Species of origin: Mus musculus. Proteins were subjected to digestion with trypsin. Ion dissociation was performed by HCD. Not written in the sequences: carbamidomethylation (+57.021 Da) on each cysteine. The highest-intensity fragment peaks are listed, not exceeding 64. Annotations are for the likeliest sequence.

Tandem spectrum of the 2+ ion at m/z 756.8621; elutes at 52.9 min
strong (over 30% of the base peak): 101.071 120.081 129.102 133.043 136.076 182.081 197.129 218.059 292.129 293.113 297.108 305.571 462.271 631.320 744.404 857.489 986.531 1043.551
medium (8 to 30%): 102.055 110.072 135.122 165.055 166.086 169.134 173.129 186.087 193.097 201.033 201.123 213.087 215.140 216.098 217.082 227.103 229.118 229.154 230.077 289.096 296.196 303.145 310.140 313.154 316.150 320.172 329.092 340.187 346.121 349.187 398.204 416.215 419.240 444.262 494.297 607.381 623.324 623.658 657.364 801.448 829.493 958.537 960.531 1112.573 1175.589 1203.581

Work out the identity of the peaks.
182.08 = y1 +Y, 310.14 = y2 +Q, 320.17 = b2 +YR, 419.24 = b3 +V, 631.32 = b5 +PD, 744.40 = b6 +L, 857.49 = b7 +L, 986.53 = b8 +E, 1043.55 = b9 +G, 1203.58 = b10 +C, 292.13 = y2-H2O, 293.11 = y2-NH3, 303.15 = b2-NH3, 829.49 = a7, 958.54 = a8, 1175.59 = a10, 346.12 = GCQ internal, 101.07 = Q immonium, 102.06 = E immonium, 133.04 = C(cam) immonium, 136.08 = Y immonium

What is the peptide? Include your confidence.
YRVPDLLEGCQY [99%]

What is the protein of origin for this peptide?
Titin (Ttn, A2ASS6), residues 18860 to 18871.

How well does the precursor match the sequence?
The calculated value is m/z 756.8612, and the resulting error is +1.2 ppm.

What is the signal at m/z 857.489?
The ion b7 accounts for m/z 857.489: the first 7 residues (YRVPDLL), charge 1+.